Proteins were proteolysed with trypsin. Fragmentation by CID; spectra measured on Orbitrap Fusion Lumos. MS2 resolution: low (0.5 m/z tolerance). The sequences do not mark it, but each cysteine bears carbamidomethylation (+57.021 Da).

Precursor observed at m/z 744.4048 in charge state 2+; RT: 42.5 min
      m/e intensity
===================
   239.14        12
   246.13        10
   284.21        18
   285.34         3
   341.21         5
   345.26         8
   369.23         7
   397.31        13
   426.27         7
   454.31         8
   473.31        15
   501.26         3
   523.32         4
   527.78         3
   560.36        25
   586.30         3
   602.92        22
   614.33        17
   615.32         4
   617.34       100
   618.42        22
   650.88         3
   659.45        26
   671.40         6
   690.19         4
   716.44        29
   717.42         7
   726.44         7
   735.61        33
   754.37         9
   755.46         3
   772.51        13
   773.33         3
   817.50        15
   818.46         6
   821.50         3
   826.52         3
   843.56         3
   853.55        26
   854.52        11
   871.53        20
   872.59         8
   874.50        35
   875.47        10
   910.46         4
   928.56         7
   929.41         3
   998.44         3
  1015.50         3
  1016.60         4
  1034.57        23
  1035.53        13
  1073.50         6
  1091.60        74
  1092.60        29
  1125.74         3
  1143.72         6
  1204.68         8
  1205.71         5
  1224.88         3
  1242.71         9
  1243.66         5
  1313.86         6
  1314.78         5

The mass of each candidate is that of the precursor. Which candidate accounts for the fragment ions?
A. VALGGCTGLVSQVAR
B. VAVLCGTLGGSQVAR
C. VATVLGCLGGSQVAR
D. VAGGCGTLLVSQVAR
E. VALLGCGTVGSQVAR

E = VALLGCGTVGSQVAR. b and y ions with a match: 16 for A, 12 for B, 12 for C, 14 for D and 25 for E.

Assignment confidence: confident, 99%
Peak annotations: 617.34: y6, 1091.60: y11, 874.50: y9, 735.61: parent-H2O++, 1092.60: y11 iso1, 716.44: y7, 853.55: b9-H2O, 659.45: y13++, 560.36: y5, 1034.57: y10, 602.92: y12++, 618.42: y6 iso1, 871.53: b9, 284.21: b3, 614.33: b6, 473.31: y4, 817.50: y8, 772.51: b8, 1035.53: y10 iso1, 397.31: b4, 854.52: b9-H2O iso1, 875.47: y9 iso1, 246.13: y2, 754.37: b8-H2O, 1242.71: b13, 1204.68: y12, 872.59: b9 iso1, 345.26: y3, 454.31: b5, 717.42: y7 iso1, 928.56: b10, 369.23: a4, 426.27: a5, 671.40: b7, 1143.72: b12, 818.46: y8 iso1, 1313.86: b14, 1073.50: y11-H2O, 1314.78: b14 iso1, 1205.71: y12 iso1, 1243.66: b13 iso1, 910.46: b10-H2O, 1016.60: y10-H2O, 615.32: b6 iso1, 586.30: a6, 1015.50: b11, 929.41: b10 iso1, 1125.74: b12-H2O, 755.46: b8-H2O iso1, 843.56: a9, 773.33: b8 iso1